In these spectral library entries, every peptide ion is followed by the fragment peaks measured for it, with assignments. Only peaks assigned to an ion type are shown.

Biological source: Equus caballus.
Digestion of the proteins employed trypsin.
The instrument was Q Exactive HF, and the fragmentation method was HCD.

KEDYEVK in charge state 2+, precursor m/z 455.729
101.107 : 3 = a1
129.102 : 32 = y1-H2O
130.086 : 31 = y1-NH3
136.076 : 24 = imm. Y
147.113 : 100 = y1
246.182 : 7 = y2
408.142 : 3 = int. EDY
447.217 : 6 = prec-NH3^2+
519.200 : 1 = b4-NH3
538.285 : 2 = y4
637.283 : 1 = a5
648.249 : 2 = b5-NH3
653.314 : 4 = y5
665.282 : 2 = b5
782.361 : 7 = y6
Assignment confidence: secure